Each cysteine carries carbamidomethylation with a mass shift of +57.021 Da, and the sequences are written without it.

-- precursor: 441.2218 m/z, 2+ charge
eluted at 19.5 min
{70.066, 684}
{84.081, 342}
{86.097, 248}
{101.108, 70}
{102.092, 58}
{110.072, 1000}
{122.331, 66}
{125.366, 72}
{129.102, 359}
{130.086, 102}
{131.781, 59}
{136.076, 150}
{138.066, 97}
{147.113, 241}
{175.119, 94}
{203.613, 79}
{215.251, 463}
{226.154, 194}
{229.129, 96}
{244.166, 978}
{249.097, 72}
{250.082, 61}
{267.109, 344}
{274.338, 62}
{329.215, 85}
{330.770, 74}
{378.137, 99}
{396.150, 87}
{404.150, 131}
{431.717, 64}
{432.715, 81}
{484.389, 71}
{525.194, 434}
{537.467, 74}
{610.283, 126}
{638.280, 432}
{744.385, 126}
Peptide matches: {"HEEELPK": 0.99}
Modifications: none; Formula: C38H60N10O14; Calculated monoisotopic mass: 880.4290 Da; Precursor error: +0.0 ppm; Intensity explained: 75%; Cleavages seen: 6 of 6; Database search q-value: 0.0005; Neutral mass: 880.429 Da; Order not shown by the fragments: none
Peak annotations: immonium P 70.07, immonium K-NH3 84.08, immonium L/I 86.10, immonium K 101.11, immonium H 110.07, y1-H2O 129.10, y1-NH3 130.09, y1 147.11, y2-H2O 226.15, y2 244.17, b2-H2O 249.10, b2 267.11, b3-H2O 378.14, b3 396.15, b4 525.19, a5 610.28, b5 638.28, y6 744.39

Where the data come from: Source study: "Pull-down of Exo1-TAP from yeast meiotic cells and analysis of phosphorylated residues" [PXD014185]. organism=Saccharomyces cerevisiae. The sample: strain: VBD2070; material: meiotic cells; genotype: ndt80 deletion, Exo1-TAP, inducible CDC5; treatment: CDC5 induction; time: 8 h 15 min in meiosis (1 h 15 min after CDC5 induction); medium: sporulation medium; extract: Exo1-TAP pull-down, excised gel band. Protein digestion was performed with trypsin. Fragmentation was carried out by HCD, with Q Exactive HF-X as the instrument.